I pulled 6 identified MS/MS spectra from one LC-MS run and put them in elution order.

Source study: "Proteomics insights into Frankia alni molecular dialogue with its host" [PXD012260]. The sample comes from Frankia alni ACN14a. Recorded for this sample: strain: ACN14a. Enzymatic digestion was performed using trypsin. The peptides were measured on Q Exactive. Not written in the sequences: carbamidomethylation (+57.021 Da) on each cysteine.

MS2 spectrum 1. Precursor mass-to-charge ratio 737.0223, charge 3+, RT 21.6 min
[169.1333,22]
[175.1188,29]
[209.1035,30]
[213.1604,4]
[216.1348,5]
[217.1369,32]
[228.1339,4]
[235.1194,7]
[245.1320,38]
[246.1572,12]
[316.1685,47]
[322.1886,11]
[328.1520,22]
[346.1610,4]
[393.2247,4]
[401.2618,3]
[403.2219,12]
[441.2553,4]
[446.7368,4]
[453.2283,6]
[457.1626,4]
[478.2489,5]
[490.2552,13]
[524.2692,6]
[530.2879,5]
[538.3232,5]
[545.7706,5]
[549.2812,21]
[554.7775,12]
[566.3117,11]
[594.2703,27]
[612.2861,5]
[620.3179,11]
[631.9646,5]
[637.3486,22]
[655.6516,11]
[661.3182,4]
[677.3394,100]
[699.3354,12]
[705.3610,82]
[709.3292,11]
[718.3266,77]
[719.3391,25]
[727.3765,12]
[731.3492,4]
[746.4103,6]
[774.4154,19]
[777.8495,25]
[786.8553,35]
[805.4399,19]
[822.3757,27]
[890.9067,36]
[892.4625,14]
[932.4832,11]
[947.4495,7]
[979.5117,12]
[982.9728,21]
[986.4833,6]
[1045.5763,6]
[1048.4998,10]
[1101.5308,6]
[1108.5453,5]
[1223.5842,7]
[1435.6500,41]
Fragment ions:
* 175.1188 = y1
* 246.1572 = y2
* 478.2489 = y4
* 549.2812 = y5
* 620.3179 = y6
* 677.3394 = y7
* 805.4399 = y8
* 403.2219 = y8²⁺
* 892.4625 = y9
* 446.7368 = y9²⁺
* 979.5117 = y10
* 490.2552 = y10²⁺
* 1108.5453 = y11
* 554.7775 = y11²⁺
* 1223.5842 = y12
* 612.2861 = y12²⁺
* 1435.6500 = y14
* 718.3266 = y14²⁺
* 786.8553 = y15²⁺
* 822.3757 = y16²⁺
* 890.9067 = y17²⁺
* 947.4495 = y18²⁺
* 631.9646 = y18³⁺
* 982.9728 = y19²⁺
* 655.6516 = y19³⁺
* 1048.4998 = y20²⁺
* 245.1320 = b2
* 316.1685 = b3
* 566.3117 = b5
* 637.3486 = b6
* 774.4154 = b7
* 986.4833 = b9
* 1101.5308 = b10
* 545.7706 = y11-H2O²⁺
* 709.3292 = y14-H2O²⁺
* 777.8495 = y15-H2O²⁺
* 217.1369 = a2
* 746.4103 = a7
* 731.3492 = parent-NH3³⁺
* 209.1035 = internal-HA
* 216.1348 = internal-SK
* 235.1194 = internal-HP
* 322.1886 = internal-AIH
* 346.1610 = internal-HAH
* 393.2247 = internal-AIHA
* 453.2283 = internal-MAIH
Proposed sequence: LMAIHAHPDDESSKGAATMAR
Match confidence: 99%
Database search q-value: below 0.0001 | Measured neutral mass: 2208.045 Da

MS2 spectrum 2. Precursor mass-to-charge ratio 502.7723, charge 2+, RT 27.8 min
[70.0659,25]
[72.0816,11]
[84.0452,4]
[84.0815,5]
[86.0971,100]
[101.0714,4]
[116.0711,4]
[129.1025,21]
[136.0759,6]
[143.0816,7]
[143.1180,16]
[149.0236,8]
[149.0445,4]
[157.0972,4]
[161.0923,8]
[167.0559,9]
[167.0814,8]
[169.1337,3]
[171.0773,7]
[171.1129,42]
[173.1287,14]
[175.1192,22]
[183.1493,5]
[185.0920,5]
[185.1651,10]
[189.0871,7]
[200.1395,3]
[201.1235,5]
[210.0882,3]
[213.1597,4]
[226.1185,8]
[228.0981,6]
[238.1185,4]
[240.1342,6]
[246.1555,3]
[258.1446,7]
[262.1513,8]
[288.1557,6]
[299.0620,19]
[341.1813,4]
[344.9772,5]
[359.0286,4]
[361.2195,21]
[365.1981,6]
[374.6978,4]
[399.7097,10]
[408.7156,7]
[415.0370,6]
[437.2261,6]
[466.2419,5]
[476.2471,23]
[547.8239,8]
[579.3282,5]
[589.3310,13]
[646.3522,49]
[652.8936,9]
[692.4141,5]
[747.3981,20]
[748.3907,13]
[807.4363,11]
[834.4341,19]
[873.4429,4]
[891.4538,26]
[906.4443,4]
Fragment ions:
* 175.1192 = y1
* 262.1513 = y2
* 361.2195 = y3
* 476.2471 = y4
* 589.3310 = y5
* 646.3522 = y6
* 747.3981 = y7
* 834.4341 = y8
* 891.4538 = y9
* 171.1129 = b2
* 258.1446 = b3
* 365.1981 = y7-H2O²⁺
* 408.7156 = y8-H2O²⁺
* 873.4429 = y9-H2O
* 437.2261 = y9-H2O²⁺
* 240.1342 = b3-H2O
* 341.1813 = b4-H2O
* 143.1180 = a2
* 161.0923 = internal-ST-CO
* 171.0773 = internal-ST-H2O
* 189.0871 = internal-ST
* 72.0816 = immonium V
* 86.0971 = immonium L/I
Proposed sequence: LGSTGLDVSR
Match confidence: 99%
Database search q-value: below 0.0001 | Measured neutral mass: 1003.530 Da

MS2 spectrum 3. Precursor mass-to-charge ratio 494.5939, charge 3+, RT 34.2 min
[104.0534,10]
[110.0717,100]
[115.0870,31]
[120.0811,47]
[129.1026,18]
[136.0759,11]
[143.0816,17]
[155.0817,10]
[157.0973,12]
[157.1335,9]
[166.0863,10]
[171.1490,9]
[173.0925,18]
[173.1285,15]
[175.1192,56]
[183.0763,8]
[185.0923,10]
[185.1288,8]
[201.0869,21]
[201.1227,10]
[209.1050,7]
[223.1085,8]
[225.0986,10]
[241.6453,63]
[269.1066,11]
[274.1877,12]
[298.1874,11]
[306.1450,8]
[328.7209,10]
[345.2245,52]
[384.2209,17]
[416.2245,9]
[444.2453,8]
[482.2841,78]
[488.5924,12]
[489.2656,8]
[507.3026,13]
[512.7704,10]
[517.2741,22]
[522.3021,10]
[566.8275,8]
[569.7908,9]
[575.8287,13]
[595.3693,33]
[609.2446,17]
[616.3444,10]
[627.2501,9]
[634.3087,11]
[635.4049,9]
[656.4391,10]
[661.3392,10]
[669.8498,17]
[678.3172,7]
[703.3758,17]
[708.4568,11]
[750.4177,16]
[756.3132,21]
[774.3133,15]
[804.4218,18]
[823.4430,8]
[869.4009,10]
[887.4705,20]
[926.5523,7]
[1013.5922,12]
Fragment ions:
* 175.1192 = y1
* 274.1877 = y2
* 345.2245 = y3
* 482.2841 = y4
* 241.6453 = y4²⁺
* 595.3693 = y5
* 298.1874 = y5²⁺
* 708.4568 = y6
* 926.5523 = y8
* 1013.5922 = y9
* 507.3026 = y9²⁺
* 575.8287 = y10²⁺
* 384.2209 = y10³⁺
* 201.0869 = b2
* 627.2501 = b6
* 566.8275 = y10-H2O²⁺
* 183.0763 = b2-H2O
* 609.2446 = b6-H2O
* 756.3132 = b7-H2O
* 869.4009 = b8-H2O
* 173.0925 = a2
* 488.5924 = parent-H2O³⁺
* 209.1050 = internal-HA
* 225.0986 = internal-HS
* 269.1066 = internal-MH
* 306.1450 = internal-SAF
* 104.0534 = immonium M
* 110.0717 = immonium H
* 120.0811 = immonium F
Proposed sequence: EAMHSAFLLHAVR
Match confidence: 99%
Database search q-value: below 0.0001 | Measured neutral mass: 1480.760 Da

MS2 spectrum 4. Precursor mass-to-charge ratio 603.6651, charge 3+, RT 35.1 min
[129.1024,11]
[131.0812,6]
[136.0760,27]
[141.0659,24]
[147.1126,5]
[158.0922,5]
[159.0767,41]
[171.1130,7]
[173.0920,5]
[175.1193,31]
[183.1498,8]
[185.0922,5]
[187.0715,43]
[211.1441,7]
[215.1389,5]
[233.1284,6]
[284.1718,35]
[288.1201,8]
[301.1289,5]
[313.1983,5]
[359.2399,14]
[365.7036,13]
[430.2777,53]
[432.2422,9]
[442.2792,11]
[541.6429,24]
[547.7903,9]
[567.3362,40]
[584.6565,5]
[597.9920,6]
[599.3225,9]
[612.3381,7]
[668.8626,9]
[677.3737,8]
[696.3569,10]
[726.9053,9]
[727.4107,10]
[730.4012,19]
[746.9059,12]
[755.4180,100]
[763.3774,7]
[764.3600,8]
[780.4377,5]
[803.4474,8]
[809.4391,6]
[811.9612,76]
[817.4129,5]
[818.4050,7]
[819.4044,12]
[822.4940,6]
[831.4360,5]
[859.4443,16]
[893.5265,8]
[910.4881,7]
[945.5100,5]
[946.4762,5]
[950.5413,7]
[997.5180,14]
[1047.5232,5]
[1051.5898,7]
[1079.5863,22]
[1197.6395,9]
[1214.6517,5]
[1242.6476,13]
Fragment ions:
* 175.1193 = y1
* 359.2399 = y3
* 430.2777 = y4
* 567.3362 = y5
* 284.1718 = y5²⁺
* 730.4012 = y6
* 365.7036 = y6²⁺
* 859.4443 = y7
* 1197.6395 = y10
* 599.3225 = y10²⁺
* 677.3737 = y11²⁺
* 726.9053 = y12²⁺
* 755.4180 = y13²⁺
* 811.9612 = y14²⁺
* 541.6429 = y14³⁺
* 584.6565 = y15³⁺
* 187.0715 = b2
* 950.5413 = b9
* 1079.5863 = b10
* 1242.6476 = b11
* 158.0922 = y1-NH3
* 668.8626 = y11-NH3²⁺
* 746.9059 = y13-NH3²⁺
* 803.4474 = y14-NH3²⁺
* 159.0767 = a2
* 1051.5898 = a10
* 1214.6517 = a11
* 597.9920 = parent-NH3³⁺
* 171.1130 = internal-LG
* 301.1289 = internal-YH
* 313.1983 = internal-GVR
* 136.0760 = immonium Y
* 727.4107 = y12²⁺ isotope
Proposed sequence: GELGVRPLQEYHAALR
Match confidence: 99%
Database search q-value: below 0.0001 | Measured neutral mass: 1807.973 Da
Likely also present: LPSTIYTPSTK/2 at m/z 604.33, with y1 147.1126, b2 211.1441, y4 432.2422, y6 696.3569, y7 809.4391, y8 910.4881, y9 997.5180

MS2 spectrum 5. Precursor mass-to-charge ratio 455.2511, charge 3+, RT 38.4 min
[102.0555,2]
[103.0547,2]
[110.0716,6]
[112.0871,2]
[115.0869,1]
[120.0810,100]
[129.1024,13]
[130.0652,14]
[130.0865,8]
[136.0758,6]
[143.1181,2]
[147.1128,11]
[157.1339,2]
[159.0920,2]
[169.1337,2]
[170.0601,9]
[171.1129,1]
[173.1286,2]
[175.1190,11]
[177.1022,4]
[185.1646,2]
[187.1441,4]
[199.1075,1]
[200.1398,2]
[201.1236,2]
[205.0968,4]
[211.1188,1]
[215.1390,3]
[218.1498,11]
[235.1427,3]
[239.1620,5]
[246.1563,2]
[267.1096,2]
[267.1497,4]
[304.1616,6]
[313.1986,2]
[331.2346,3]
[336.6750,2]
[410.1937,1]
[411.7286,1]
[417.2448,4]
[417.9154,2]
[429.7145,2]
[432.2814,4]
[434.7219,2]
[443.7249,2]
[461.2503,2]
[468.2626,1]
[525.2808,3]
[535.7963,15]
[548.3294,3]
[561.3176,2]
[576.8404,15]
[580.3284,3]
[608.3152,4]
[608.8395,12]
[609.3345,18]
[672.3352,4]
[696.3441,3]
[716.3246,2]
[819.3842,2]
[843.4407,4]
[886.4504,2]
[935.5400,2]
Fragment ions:
* 147.1128 = y1
* 218.1498 = y2
* 331.2346 = y3
* 432.2814 = y4
* 580.3284 = y10²⁺
* 608.8395 = y11²⁺
* 205.0968 = b2
* 304.1616 = b3
* 336.6750 = b6²⁺
* 819.3842 = b7
* 410.1937 = b7²⁺
* 129.1024 = y1-H2O
* 130.0865 = y1-NH3
* 200.1398 = y2-H2O
* 201.1236 = y2-NH3
* 548.3294 = y10-CH4SO²⁺
* 576.8404 = y11-CH4SO²⁺
* 177.1022 = a2
* 187.1441 = internal-IT-CO
* 215.1390 = internal-IT
* 313.1986 = internal-GVR
* 112.0871 = immonium R-NH3
* 120.0810 = immonium F
Proposed sequence: FGVRPDM[+15.9949]ITLAK
Match confidence: 99%
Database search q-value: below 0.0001 | Measured neutral mass: 1362.731 Da

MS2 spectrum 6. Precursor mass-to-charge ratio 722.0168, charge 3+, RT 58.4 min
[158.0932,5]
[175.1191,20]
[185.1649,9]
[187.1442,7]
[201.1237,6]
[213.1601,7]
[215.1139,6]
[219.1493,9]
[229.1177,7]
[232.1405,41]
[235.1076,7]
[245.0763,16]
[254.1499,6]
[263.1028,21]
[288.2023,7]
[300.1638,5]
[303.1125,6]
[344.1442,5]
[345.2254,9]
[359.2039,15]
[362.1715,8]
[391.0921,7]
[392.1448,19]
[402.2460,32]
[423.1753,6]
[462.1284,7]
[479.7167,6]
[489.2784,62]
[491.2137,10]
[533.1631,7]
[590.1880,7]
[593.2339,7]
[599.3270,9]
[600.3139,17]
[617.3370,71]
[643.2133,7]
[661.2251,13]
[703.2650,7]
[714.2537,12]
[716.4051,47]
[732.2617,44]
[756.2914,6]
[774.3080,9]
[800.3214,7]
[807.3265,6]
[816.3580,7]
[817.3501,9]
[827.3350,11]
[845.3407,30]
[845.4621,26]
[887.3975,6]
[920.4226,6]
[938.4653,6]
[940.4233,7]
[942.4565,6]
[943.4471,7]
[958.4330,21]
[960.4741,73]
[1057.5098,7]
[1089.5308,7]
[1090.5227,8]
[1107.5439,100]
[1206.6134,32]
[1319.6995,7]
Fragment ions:
* 175.1191 = y1
* 232.1405 = y2
* 345.2254 = y3
* 402.2460 = y4
* 489.2784 = y5
* 617.3370 = y6
* 716.4051 = y7
* 960.4741 = y9
* 1107.5439 = y10
* 1206.6134 = y11
* 1319.6995 = y12
* 303.1125 = b3
* 533.1631 = b5
* 661.2251 = b7
* 732.2617 = b8
* 845.3407 = b9
* 958.4330 = b10
* 158.0932 = y1-NH3
* 215.1139 = y2-NH3
* 599.3270 = y6-H2O
* 600.3139 = y6-NH3
* 300.1638 = y6-H2O²⁺
* 942.4565 = y9-H2O
* 943.4471 = y9-NH3
* 1089.5308 = y10-H2O
* 1090.5227 = y10-NH3
* 643.2133 = b7-H2O
* 714.2537 = b8-H2O
* 827.3350 = b9-H2O
* 940.4233 = b10-H2O
* 817.3501 = a9
* 185.1649 = internal-LV-CO
* 201.1237 = internal-EV-CO
* 213.1601 = internal-LV
* 229.1177 = internal-EV
* 235.1076 = internal-FD-CO
* 245.0763 = internal-DE
* 263.1028 = internal-FD
* 344.1442 = internal-DEV
* 362.1715 = internal-VFD
* 391.0921 = internal-CDD
* 392.1448 = internal-FDE
* 462.1284 = internal-ACDD
* 491.2137 = internal-VFDE
Proposed sequence: AACDDAGALLVFDEVQSGIGR
Match confidence: 99%
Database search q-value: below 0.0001 | Measured neutral mass: 2163.029 Da